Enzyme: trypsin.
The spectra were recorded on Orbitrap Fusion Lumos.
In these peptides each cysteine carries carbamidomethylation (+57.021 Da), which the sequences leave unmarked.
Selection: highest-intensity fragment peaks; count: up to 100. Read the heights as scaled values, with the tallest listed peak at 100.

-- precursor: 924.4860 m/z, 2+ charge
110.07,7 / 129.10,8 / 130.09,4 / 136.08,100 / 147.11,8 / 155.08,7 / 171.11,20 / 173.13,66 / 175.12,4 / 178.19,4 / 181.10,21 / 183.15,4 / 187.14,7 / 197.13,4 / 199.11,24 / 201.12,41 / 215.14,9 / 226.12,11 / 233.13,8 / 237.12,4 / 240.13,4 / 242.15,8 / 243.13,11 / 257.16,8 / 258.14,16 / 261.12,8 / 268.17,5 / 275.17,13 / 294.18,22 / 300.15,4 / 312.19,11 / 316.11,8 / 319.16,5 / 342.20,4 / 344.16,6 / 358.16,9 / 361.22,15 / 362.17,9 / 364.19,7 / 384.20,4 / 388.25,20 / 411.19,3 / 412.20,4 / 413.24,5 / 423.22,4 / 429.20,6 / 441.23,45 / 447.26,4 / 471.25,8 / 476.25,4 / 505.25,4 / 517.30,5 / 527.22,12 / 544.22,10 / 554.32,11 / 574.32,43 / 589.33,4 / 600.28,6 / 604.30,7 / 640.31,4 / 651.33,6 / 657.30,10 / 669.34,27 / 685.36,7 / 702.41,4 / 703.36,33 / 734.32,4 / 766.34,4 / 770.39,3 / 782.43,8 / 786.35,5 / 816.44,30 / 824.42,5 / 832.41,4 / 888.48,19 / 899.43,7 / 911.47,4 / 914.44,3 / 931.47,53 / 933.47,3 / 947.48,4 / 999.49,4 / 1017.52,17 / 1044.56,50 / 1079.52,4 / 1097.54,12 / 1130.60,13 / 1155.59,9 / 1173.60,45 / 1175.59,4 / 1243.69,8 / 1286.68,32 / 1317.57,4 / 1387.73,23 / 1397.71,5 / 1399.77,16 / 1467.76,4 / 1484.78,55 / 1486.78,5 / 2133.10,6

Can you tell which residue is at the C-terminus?
The residue is lysine (K).

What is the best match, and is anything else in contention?
  SIYPTLEIDIEGELQK	0.99

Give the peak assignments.
y1-H2O (129.10), y1-NH3 (130.09), Imm-Y (136.08), y1 (147.11), internal PT-CO (171.11), a2 (173.13), internal PT-H2O (181.10), internal TL-CO (187.14), internal TL-H2O (197.13), internal PT (199.11), b2 (201.12), internal TL (215.14), internal YP-CO (233.13), internal LQ (242.15), internal LE (243.13), y2-H2O (257.16), y2-NH3 (258.14), internal YP (261.12), y2 (275.17), internal PTL-H2O (294.18), internal IEG (300.15), internal PTL (312.19), internal EGE (316.11), internal IDI (342.20), internal YPT-H2O (344.16), internal EID (358.16), internal YPT (362.17), b3 (364.19), y3 (388.25), internal IEGE (429.20), internal PTLE (441.23), internal LEID (471.25), y4 (517.30), internal PTLEI (554.32), y5 (574.32), internal PTLEID (669.34), y6 (703.36), y7 (816.44), y14 2+ (824.42), y8-NH3 (914.44), y8 (931.47), y9 (1044.56), y10-H2O (1155.59), y10 (1173.60), y11 (1286.68), y12 (1387.73), y13-NH3 (1467.76), y13 (1484.78)

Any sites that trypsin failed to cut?
Zero missed sites.

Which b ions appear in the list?
b2 and b3.

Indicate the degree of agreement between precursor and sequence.
The deviation from the calculated m/z of 924.4855 is +0.6 ppm.